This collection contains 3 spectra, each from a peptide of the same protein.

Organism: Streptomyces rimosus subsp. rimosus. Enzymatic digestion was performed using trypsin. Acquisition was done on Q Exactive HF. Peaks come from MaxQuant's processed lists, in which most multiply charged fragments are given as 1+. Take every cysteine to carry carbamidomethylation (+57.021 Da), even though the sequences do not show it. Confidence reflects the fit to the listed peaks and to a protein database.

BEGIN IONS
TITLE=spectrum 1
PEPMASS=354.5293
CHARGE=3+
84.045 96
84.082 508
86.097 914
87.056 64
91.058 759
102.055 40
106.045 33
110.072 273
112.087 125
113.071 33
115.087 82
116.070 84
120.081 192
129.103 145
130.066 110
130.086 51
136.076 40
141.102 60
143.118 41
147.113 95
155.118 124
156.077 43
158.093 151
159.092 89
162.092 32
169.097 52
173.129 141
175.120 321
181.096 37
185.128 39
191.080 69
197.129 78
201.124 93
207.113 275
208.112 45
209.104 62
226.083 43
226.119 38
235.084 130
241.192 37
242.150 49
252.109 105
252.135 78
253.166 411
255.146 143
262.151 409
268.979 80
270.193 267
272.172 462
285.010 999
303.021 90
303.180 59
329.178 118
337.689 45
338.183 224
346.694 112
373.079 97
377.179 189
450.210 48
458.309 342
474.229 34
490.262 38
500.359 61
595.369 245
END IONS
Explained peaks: immonium E-H2O (84.045), immonium K-NH3 (84.082), immonium L/I (86.097), immonium E (102.055), immonium R-NH3 (112.087), b_2++ (129.103), y_1-NH3 (158.093), immonium W (159.092), y_1 (175.120), y_2 (262.151), y_3 (377.179), y_4 (490.262)
Best match: KKWELDSR (confidence 99%)

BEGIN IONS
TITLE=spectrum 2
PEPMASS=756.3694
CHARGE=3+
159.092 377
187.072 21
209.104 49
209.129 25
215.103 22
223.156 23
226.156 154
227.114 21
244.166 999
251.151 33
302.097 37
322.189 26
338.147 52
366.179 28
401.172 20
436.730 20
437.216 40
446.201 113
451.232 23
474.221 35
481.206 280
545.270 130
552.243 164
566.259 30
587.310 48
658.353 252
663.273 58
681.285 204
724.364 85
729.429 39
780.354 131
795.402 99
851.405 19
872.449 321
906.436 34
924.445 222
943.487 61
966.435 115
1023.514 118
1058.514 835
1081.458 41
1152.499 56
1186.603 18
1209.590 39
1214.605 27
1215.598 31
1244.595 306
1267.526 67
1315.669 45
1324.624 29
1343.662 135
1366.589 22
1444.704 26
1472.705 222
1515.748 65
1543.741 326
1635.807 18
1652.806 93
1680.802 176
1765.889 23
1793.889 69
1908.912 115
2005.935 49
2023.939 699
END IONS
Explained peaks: immonium W (159.092), internal DA (187.072), internal AH (209.104), internal DV (215.103), internal HI-CO (223.156), y_2-H2O (226.156), b_2-NH3 (227.114), y_2 (244.166), internal HI (251.151), internal DAD (302.097), internal AHI (322.189), internal EAH (338.147), internal HID (366.179), b_8++ (436.730), internal VEAH (437.216), b_4 (446.201), internal EAHI (451.232), y_4 (474.221), internal HIDD (481.206), b_5 (545.270), y_5 (587.310), b_6 (658.353), y_6 (724.364), y_7 (795.402), b_8 (872.449), y_8-H2O (906.436), y_8 (924.445), b_9 (943.487), y_9 (1023.514), b_10 (1058.514), y_10 (1209.590), b_11 (1244.595), a_12 (1315.669), y_11 (1324.624), b_12 (1343.662), a_13 (1444.704), b_13 (1472.705), a_14 (1515.748), b_14 (1543.741), a_15 (1652.806), b_15 (1680.802), a_16 (1765.889), b_16 (1793.889), b_17 (1908.912), b_18-H2O (2005.935), b_18 (2023.939)
Best match: SRSDVLVDADWVEAHIDDPK (confidence 99%)

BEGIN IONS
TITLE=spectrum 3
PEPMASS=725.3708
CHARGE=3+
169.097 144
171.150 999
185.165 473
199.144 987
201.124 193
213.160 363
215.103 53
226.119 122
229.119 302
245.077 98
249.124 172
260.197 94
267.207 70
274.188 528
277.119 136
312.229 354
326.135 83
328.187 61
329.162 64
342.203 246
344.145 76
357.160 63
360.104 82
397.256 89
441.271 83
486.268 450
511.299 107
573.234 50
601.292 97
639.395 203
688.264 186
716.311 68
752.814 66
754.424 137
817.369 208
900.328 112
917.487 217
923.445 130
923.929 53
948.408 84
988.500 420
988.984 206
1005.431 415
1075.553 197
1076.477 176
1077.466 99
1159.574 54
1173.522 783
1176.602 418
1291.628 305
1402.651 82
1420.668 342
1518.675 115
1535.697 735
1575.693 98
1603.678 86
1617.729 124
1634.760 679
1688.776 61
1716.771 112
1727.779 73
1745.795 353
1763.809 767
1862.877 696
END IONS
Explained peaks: a_2 (171.150), internal VI-CO (185.165), b_2 (199.144), internal VE-CO (201.124), internal VI (213.160), internal VD (215.103), internal VE (229.119), internal DE (245.077), y_2 (260.197), b_3 (312.229), internal EVD-H2O (326.135), internal VEV (328.187), internal IVE (342.203), internal EVD (344.145), internal DED (360.104), y_3 (397.256), internal VIVE (441.271), y_4 (511.299), y_7 (917.487), y_9 (1075.553), y_10-NH3 (1159.574), y_10 (1176.602), y_11 (1291.628), y_13-NH3 (1518.675), b_14 (1535.697), y_14-NH3 (1617.729), y_14 (1634.760), y_15-H2O (1745.795), y_15 (1763.809), y_16 (1862.877)
Best match: VVIVEVDEDTSAYDKNHIK (confidence 99%)

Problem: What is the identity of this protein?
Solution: Sulfurtransferase (SRIMR7_16605, A0ABY3Z0J4).

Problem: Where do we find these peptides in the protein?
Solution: SRSDVLVDADWVEAHIDDPK (2-21), VVIVEVDEDTSAYDKNHIK (22-40), KKWELDSR (114-121).

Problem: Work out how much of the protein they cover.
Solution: Residue count: 47 covered of 281 total (17%).